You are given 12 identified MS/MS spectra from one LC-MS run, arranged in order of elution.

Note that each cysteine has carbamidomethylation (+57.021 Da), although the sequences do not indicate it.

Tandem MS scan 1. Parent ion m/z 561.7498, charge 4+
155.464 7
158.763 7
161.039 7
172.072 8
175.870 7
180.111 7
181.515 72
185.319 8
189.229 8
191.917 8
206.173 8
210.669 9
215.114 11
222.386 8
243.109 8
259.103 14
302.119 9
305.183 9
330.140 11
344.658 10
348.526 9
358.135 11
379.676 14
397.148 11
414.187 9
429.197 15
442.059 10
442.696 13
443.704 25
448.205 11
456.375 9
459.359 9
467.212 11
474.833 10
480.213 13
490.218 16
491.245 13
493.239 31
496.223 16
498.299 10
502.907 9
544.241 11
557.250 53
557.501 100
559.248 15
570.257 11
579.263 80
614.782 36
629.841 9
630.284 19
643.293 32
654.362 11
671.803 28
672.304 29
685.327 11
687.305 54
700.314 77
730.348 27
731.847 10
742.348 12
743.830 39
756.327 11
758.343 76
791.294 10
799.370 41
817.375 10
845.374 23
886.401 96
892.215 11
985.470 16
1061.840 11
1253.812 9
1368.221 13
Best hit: ASREDAGASGGGAGDVSGGGHADSAK
ID confidence: 0.99
Next best: none
PTMs: none
Precursor error: -4.4 ppm
Cleavages seen: 16 of 25
Peak annotations: GGG internal at 172.072, GGGA internal at 243.109, SGGG internal at 259.103, y3 at 305.183, b8^2 at 379.676, b9-H2O^2 at 414.187, y15^3 at 429.197, b10-H2O^2 at 442.696, y10^2 at 443.704, y16^3 at 448.205, y17^3 at 467.212, b11^2 at 480.213, y5 at 491.245, y11^2 at 493.239, y18^3 at 496.223, b13^2 at 544.241, p-H2O^4 at 557.250, p-NH3^4 at 557.501, b5 at 559.248, y13-H2O^2 at 570.257, y13^2 at 579.263, y14^2 at 614.782, b6 at 630.284, y15^2 at 643.293, y16^2 at 671.803, y16^2 isotope at 672.304, y7 at 685.327, b7 at 687.305, y17^2 at 700.314, a8 at 730.348, y8 at 742.348, y18^2 at 743.830, b8 at 758.343, y9 at 799.370, a9 at 817.375, b9 at 845.374, y10 at 886.401, y11 at 985.470

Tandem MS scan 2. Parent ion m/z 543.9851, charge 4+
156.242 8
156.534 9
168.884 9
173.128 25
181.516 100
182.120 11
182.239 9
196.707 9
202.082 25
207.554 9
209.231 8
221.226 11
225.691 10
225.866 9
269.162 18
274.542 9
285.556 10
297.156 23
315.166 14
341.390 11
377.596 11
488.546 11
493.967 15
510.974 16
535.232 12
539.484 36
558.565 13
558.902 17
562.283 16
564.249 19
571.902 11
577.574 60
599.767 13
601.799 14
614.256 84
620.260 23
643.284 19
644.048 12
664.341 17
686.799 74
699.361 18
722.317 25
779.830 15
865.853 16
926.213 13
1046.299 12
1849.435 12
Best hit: GGSLQGDDASSAHGEHMSQSSK
ID confidence: 0.90
Next best: none
PTMs: none
Precursor error: -1.1 ppm
Cleavages seen: 10 of 21
Peak annotations: b3 at 202.082, b4-H2O at 297.156, b4 at 315.166, p-H2O^4 at 539.484, y16^3 at 558.565, y16^3 isotope at 558.902, y10^2 at 564.249, y17^3 at 577.574, y11^2 at 599.767, y18^3 at 620.260, y12^2 at 643.284, y13^2 at 686.799, y14^2 at 722.317, y15^2 at 779.830, y17^2 at 865.853

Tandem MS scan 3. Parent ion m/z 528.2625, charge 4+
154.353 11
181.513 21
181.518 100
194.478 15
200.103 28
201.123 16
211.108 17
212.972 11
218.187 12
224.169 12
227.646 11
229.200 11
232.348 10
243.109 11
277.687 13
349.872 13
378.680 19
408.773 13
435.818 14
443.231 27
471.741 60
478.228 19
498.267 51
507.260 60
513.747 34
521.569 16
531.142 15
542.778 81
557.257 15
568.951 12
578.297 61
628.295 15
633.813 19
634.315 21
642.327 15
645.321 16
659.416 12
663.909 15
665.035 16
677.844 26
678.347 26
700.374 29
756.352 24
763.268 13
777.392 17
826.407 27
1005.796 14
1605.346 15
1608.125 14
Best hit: VAEEQAQAQAAAGGGAGPEGGRK
ID confidence: 0.90
Next best: none
PTMs: none
Precursor error: +0.5 ppm
Cleavages seen: 10 of 22
Peak annotations: AAG internal at 200.103, AGGG internal at 243.109, y10^2 at 443.231, y11^2 at 471.741, y12^2 at 507.260, y13^2 at 542.778, b5 at 557.257, y14^2 at 578.297, b6 at 628.295, y15-NH3^2 at 633.813, y15-NH3^2 isotope at 634.315, y15^2 at 642.327, y16^2 at 677.844, y16^2 isotope at 678.347, y7 at 700.374, b7 at 756.352, y18^2 at 777.392

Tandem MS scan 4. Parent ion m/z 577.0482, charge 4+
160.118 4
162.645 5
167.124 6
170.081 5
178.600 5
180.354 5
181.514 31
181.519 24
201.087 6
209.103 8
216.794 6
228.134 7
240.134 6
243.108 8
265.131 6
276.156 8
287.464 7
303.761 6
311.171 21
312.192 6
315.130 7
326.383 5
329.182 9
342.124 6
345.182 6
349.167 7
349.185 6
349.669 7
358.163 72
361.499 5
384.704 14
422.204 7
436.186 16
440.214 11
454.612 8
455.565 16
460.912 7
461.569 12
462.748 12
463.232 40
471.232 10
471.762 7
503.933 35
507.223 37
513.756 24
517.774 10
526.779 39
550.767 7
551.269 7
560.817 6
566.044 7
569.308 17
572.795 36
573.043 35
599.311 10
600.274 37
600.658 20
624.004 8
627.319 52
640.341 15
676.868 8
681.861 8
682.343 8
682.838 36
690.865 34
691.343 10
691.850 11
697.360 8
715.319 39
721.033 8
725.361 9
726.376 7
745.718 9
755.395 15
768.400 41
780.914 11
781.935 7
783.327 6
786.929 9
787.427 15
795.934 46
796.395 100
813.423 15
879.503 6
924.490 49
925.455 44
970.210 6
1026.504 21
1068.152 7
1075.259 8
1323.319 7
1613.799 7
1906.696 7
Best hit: AGADREPVKQGGITPLHAACEK
ID confidence: 0.99
Next best: none
PTMs: only the fixed ones
Precursor error: -0.3 ppm
Cleavages seen: 14 of 21
Peak annotations: HA internal at 209.103, GGI internal at 228.134, QGG internal at 243.108, y2 at 276.156, ITP internal at 312.192, b4 at 315.130, GGIT internal at 329.182, b7^2 at 349.167, y6^2 at 358.163, y3 at 436.186, b14^3 at 460.912, b9^2 at 462.748, y8^2 at 463.232, b5 at 471.232, y14^3 at 503.933, y4 at 507.223, y9^2 at 513.756, b10-H2O^2 at 517.774, b10^2 at 526.779, y16^3 at 569.308, p-NH3^4 at 572.795, p-NH3^4 isotope at 573.043, b6 at 600.274, b19^3 at 624.004, y12^2 at 627.319, b13^2 at 640.341, b14-H2O^2 at 681.861, y13-NH3^2 at 682.838, b14^2 at 690.865, y13^2 at 691.343, y13^2 isotope at 691.850, y6 at 715.319, y20^3 at 726.376, y14^2 at 755.395, a8 at 768.400, b16-H2O^2 at 786.929, b16-NH3^2 at 787.427, b16^2 at 795.934, b8 at 796.395, b9 at 924.490, y8 at 925.455, y9 at 1026.504

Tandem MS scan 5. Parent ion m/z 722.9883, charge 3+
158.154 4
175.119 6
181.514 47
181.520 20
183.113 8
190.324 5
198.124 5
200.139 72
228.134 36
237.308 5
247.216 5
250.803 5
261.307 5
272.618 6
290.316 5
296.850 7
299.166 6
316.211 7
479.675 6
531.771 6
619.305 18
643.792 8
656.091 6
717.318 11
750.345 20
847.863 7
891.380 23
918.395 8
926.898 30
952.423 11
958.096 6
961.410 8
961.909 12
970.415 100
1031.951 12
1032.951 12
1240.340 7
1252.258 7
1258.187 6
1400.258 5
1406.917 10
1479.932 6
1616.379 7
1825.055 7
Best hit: NLSASGERNDGNAMMSDEIR
ID confidence: 0.90
Next best: none
PTMs: none
Precursor error: +0.0 ppm
Cleavages seen: 9 of 19
Peak annotations: y1 at 175.119, a2 at 200.139, b2 at 228.134, y5 at 619.305, b13^2 at 643.792, p-NH3^3 at 717.318, y6 at 750.345, y15^2 at 847.863, y16^2 at 891.380, y17^2 at 926.898, y8 at 952.423, y18-H2O^2 at 961.410, y18-NH3^2 at 961.909, y18^2 at 970.415

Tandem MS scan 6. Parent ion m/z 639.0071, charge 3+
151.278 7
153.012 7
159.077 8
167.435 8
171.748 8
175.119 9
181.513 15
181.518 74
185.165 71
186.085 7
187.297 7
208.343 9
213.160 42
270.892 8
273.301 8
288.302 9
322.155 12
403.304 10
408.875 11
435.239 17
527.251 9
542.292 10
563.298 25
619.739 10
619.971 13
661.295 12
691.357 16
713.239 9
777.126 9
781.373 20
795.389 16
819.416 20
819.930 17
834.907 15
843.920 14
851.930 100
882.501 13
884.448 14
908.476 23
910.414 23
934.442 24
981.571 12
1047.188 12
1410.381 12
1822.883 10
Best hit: VILNKADQVDQQQLM[Oxidation]R
ID confidence: 0.99
Next best: none
PTMs: oxidation on M15
Precursor error: +0.1 ppm
Cleavages seen: 11 of 15
Peak annotations: y1 at 175.119, a2 at 185.165, b2 at 213.160, y2 at 322.155, y3 at 435.239, y4 at 563.298, y5 at 691.357, y13^2 at 795.389, y6 at 819.416, y14-CH4SO^2 at 819.930, y14^2 at 851.930, b8 at 882.501, y15^2 at 908.476, y7 at 934.442, b9 at 981.571

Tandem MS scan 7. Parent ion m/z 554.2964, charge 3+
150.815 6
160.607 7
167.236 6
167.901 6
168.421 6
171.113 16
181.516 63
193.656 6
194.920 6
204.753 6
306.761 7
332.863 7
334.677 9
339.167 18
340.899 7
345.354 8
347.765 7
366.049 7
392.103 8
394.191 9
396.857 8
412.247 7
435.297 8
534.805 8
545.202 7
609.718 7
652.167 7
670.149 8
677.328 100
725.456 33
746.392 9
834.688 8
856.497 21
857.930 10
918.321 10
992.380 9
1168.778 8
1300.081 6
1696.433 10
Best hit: VAAKLEIMQPCSSVK
ID confidence: 0.90
Next best: none
PTMs: only the fixed ones
Precursor error: -0.9 ppm
Cleavages seen: 4 of 14
Peak annotations: b2 at 171.113, y6^2 at 339.167, y7-H2O^2 at 394.191, y6 at 677.328, b7 at 725.456, b8 at 856.497

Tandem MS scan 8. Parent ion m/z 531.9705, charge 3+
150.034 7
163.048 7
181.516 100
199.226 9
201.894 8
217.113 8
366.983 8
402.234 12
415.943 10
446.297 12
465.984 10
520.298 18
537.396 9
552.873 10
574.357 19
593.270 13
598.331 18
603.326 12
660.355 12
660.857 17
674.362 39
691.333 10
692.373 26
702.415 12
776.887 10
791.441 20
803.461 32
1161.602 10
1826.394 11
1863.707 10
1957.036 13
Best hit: EVAHLAAVTQQLSVK
ID confidence: 0.90
Next best: none
PTMs: none
Precursor error: +0.7 ppm
Cleavages seen: 5 of 14
Peak annotations: y7^2 at 402.234, y4 at 446.297, y5 at 574.357, b6-H2O at 603.326, b7-H2O at 674.362, b7 at 692.373, y6 at 702.415, b8 at 791.441, y7 at 803.461

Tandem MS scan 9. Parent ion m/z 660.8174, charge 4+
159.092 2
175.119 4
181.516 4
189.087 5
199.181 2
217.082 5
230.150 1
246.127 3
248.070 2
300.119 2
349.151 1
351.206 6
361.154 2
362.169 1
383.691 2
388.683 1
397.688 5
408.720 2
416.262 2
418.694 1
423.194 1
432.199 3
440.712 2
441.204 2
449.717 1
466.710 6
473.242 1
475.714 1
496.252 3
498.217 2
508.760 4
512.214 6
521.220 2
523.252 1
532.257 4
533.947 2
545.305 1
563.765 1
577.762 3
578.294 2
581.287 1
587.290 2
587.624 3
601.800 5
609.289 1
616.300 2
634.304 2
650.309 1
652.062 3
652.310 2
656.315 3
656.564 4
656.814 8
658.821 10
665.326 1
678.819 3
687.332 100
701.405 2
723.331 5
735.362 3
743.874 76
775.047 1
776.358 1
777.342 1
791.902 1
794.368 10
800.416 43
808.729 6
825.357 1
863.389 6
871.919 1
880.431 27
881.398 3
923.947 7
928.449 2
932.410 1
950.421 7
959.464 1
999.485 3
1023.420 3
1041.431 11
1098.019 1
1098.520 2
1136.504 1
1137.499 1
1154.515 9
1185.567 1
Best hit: DTTKYNASCLIGNWAEDRELQR
ID confidence: 0.99
Next best: none
PTMs: only the fixed ones
Precursor error: +0.3 ppm
Cleavages seen: 19 of 21
Peak annotations: immonium W at 159.092, y1 at 175.119, a2 at 189.087, b2 at 217.082, TK internal at 230.150, SC internal at 248.070, b3-H2O at 300.119, YNA internal at 349.151, y5^2 at 351.206, SCL internal at 361.154, b6^2 at 362.169, b7-H2O^2 at 388.683, b7^2 at 397.688, y6^2 at 408.720, y3 at 416.262, b8-H2O^2 at 432.199, b8^2 at 441.204, y7^2 at 473.242, y12^3 at 496.252, y8^2 at 508.760, b9-H2O^2 at 512.214, b9^2 at 521.220, y13^3 at 533.947, y4 at 545.305, b10^2 at 577.762, y14^3 at 587.290, y14^3 isotope at 587.624, y9^2 at 601.800, b5 at 609.289, y15^3 at 616.300, b11^2 at 634.304, y10-NH3^2 at 650.309, p-H2O^4 at 656.315, p-NH3^4 at 656.564, p-NH3^4 isotope at 656.814, y10^2 at 658.821, y11-NH3^2 at 678.819, y11^2 at 687.332, y5 at 701.405, b6 at 723.331, y12-NH3^2 at 735.362, y12^2 at 743.874, y19^3 at 775.047, b7-H2O at 776.358, b7-NH3 at 777.342, y13-NH3^2 at 791.902, b7 at 794.368, y13^2 at 800.416, y20^3 at 808.729, b8-H2O at 863.389, y14-NH3^2 at 871.919, y14^2 at 880.431, b8 at 881.398, y15^2 at 923.947, y7-NH3 at 928.449, y16^2 at 959.464, y8-NH3 at 999.485, b9-H2O at 1023.420, b9 at 1041.431, y18^2 at 1098.019, y18^2 isotope at 1098.520, b10-H2O at 1136.504, b10-NH3 at 1137.499, b10 at 1154.515, y9-NH3 at 1185.567

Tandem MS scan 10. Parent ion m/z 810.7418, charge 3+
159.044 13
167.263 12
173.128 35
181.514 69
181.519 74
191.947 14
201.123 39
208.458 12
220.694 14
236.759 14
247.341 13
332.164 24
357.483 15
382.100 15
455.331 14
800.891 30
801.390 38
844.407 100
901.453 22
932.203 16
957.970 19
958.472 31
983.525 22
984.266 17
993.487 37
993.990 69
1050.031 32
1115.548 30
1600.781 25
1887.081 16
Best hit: TVMIANISPCSSSVEHTLNTLR
ID confidence: 0.90
Next best: none
PTMs: only the fixed ones
Precursor error: -0.3 ppm
Cleavages seen: 7 of 21
Peak annotations: a2 at 173.128, b2 at 201.123, b3 at 332.164, y14^2 at 800.891, y14^2 isotope at 801.390, y15^2 at 844.407, y17^2 at 957.970, y17^2 isotope at 958.472, y8 at 983.525, y18^2 at 993.487, y18^2 isotope at 993.990, y19^2 at 1050.031, y20^2 at 1115.548, y14 at 1600.781

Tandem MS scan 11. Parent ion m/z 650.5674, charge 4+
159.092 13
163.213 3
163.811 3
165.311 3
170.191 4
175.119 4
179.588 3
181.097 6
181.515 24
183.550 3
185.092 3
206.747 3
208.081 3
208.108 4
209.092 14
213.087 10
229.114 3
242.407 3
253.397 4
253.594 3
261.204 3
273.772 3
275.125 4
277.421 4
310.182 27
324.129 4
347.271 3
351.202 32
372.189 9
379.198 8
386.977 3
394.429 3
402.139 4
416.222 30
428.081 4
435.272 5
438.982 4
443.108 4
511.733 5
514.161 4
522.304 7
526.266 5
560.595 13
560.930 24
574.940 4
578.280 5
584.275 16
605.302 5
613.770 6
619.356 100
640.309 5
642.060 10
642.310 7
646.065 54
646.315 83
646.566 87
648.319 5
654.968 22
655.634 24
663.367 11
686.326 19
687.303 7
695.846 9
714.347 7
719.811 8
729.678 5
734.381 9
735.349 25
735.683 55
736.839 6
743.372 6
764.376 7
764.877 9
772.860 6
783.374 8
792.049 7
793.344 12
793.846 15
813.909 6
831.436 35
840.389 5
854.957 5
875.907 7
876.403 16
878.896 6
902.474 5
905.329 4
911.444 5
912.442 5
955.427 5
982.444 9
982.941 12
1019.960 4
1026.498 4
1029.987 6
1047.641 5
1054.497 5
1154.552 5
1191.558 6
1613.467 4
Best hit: QPGLFDEWVHHVHDAPDPSFIR
ID confidence: 0.99
Next best: none
PTMs: none
Precursor error: +0.0 ppm
Cleavages seen: 14 of 21
Peak annotations: immonium W at 159.092, y1 at 175.119, PS internal at 185.092, b2-H2O at 208.108, b2-NH3 at 209.092, PD internal at 213.087, HH internal at 275.125, y5^2 at 310.182, HDA internal at 324.129, b4-NH3 at 379.198, y7^2 at 416.222, y3 at 435.272, y4 at 522.304, b5-NH3 at 526.266, y5 at 619.356, b6-H2O at 640.309, p-H2O^4 at 646.065, p-NH3^4 at 646.315, p-NH3^4 isotope at 646.566, y17^3 at 686.326, y12^2 at 695.846, b12-H2O^2 at 714.347, y6 at 734.381, y18^3 at 735.349, y18^3 isotope at 735.683, y13^2 at 764.376, y13^2 isotope at 764.877, b13-NH3^2 at 783.374, y20^3 at 792.049, y14^2 at 813.909, y7 at 831.436, b14-H2O^2 at 840.389, b15-H2O^2 at 875.907, b15-NH3^2 at 876.403, y8 at 902.474, b8-H2O at 955.427, b17-NH3^2 at 982.444, b17-NH3^2 isotope at 982.941, b9-H2O at 1054.497, y10 at 1154.552, b10-H2O at 1191.558

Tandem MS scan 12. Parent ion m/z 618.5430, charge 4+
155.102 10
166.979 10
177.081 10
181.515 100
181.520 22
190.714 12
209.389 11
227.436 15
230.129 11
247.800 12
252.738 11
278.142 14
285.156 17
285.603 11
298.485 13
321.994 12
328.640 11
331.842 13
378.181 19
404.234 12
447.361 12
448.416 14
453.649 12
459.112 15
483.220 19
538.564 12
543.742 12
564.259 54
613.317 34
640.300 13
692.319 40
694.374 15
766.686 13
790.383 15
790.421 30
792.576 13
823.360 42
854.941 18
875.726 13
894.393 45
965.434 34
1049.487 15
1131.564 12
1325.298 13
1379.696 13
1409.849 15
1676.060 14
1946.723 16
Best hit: GVQYLNEIKDSCVAAMQWACK
ID confidence: 0.90
Next best: none
PTMs: only the fixed ones
Precursor error: -0.6 ppm
Cleavages seen: 7 of 20
Peak annotations: b3 at 285.156, y3 at 378.181, y8^2 at 483.220, y4 at 564.259, y5 at 692.319, y6 at 823.360, y7 at 894.393, y8 at 965.434

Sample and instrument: organism=Chlamydomonas reinhardtii. Recorded for this sample: strain: CC-4422 (dhc1b-3, mt+); genotype: dhc1b-3 temperature-sensitive dynein-2 heavy chain mutant; material: cilia; treatment: 34 °C for 10 hours, in situ DSSO cross-linking; medium: Tris-acetate-phosphate (TAP); extract: DSSO cross-linked peptides, size exclusion chromatography fraction; fraction: SEC C4. The digesting enzyme was trypsin. Note that the instrument was Orbitrap Eclipse.